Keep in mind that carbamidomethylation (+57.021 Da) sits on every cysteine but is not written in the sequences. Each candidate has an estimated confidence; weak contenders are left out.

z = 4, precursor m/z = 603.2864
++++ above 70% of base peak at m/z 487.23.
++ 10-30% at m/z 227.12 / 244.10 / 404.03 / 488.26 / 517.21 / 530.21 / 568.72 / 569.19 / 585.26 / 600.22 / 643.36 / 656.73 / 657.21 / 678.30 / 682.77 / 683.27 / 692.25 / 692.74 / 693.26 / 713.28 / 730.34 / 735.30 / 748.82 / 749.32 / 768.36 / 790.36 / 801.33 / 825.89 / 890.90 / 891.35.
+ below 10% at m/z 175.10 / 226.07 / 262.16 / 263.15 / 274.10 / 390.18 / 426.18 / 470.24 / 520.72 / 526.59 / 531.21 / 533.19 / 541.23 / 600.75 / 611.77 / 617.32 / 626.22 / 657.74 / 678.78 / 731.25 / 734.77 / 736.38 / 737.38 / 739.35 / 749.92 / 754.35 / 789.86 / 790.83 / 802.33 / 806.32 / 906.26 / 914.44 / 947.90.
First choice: unassigned

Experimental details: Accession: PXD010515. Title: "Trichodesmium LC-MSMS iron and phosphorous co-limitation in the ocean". Sampled organism(s): Trichodesmium erythraeum IMS101. Proteins extracted, embedded in polyacrylamide tube gel, reduced, alkylated, trypsin digested, peptides extracted; label-free LC-MS/MS on Orbitrap Fusion. Sample details: strain: IMS101. Protease for the digest: trypsin. MS used: Orbitrap Fusion. Fragments were measured at unit resolution, so match them within 0.5 m/z.